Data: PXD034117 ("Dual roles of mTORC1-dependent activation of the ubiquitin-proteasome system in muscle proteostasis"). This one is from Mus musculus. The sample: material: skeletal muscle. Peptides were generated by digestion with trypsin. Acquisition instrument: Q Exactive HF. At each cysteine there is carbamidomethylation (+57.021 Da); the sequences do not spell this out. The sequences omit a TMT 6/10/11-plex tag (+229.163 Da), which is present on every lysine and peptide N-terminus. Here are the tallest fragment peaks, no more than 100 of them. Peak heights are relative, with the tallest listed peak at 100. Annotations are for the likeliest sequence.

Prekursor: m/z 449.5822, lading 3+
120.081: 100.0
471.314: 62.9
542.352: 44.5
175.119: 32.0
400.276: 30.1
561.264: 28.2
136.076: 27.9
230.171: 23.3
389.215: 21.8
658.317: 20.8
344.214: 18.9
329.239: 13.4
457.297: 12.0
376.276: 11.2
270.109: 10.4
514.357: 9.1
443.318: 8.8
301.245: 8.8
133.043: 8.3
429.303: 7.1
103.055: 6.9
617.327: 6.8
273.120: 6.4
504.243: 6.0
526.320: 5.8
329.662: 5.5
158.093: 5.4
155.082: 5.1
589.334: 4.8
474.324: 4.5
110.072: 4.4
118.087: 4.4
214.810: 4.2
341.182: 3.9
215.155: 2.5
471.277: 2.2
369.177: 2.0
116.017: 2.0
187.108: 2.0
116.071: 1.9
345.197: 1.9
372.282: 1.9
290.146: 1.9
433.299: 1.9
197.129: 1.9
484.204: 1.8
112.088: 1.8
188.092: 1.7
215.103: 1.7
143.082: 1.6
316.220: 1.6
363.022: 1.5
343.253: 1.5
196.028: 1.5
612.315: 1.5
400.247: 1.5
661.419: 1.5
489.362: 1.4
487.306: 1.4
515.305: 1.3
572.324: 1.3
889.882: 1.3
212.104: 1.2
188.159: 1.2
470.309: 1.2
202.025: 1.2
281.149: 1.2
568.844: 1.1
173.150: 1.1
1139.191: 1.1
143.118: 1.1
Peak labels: 112.088 R-17 immonium; 120.081 F immonium; 143.082 int. AA; 155.082 int. PG; 158.093 y1-17; 175.119 y1; 187.108 int. DV-28; 215.103 int. DV; 230.171 cleaved tag; 270.109 int. PGD; 273.120 y2-17; 290.146 y2; 301.245 a1; 329.239 b1; 329.662 y6^2+; 369.177 int. PGDV; 372.282 a2; 389.215 y3; 400.276 b2; 443.318 a3; 471.314 b3; 484.204 int. PGDVD; 504.243 y4; 514.357 a4; 542.352 b4; 561.264 y5; 658.317 y6
Rank 1: VAAAFPGDVDR (confident, 99%)
PTMs: only the fixed ones; Precursor mass error: +4.1 ppm; Intensity explained: 72%; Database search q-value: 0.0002; Observed mass: 1345.725 Da